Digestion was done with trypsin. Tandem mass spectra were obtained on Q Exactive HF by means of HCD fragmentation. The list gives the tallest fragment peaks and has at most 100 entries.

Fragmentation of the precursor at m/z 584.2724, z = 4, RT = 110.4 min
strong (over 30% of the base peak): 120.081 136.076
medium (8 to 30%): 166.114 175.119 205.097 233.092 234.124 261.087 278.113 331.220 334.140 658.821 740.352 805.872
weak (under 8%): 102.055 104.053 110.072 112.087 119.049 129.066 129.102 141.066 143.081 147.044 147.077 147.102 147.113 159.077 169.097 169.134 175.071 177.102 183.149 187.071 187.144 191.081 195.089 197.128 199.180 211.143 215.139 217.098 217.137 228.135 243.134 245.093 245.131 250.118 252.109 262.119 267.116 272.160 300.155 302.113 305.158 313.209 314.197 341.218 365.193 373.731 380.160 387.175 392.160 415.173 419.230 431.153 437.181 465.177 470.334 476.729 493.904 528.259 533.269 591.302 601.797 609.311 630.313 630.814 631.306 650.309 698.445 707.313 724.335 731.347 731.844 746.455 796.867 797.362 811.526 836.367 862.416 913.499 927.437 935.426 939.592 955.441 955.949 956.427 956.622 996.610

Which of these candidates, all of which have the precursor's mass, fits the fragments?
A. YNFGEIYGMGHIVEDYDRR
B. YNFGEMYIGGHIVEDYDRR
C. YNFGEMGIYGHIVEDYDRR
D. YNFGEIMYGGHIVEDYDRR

Best fit: D

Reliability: 0.99
Annotation:
imm(E)	102.055
imm(M)	104.053
imm(H)	110.072
imm(R-NH3)	112.087
imm(F)	120.081
imm(Y)	136.076
int. GE-CO	159.077
y2++	166.114
y1	175.119
int. FG-CO	177.102
int. GE	187.071
int. GH	195.089
int. FG	205.097
int. EI-CO	215.139
int. IM-CO	217.137
int. NF-CO	234.124
int. EI	243.134
int. IM	245.131
a2	250.118
int. GGH	252.109
b2-NH3	261.087
int. NF	262.119
b2	278.113
int. GEI	300.155
y4++	305.158
y2-H2O	313.209
y2-NH3	314.197
y2	331.220
int. FGE	334.140
int. GGHI	365.193
int. YGGH	415.173
b4-NH3	465.177
y7++	476.729
y12+++	493.904
y8++	533.269
y4-H2O	591.302
y9++	601.797
y4	609.311
y10++	630.313
y10++ isotope	630.814
y11-NH3++	650.309
y11++	658.821
b6	724.335
y12-H2O++	731.347
y12-NH3++	731.844
y12++	740.352
b14-H2O++	796.867
b14-NH3++	797.362
b14++	805.872
y14++	862.416
y7-NH3	935.426
y16++	955.441
y16++ isotope	955.949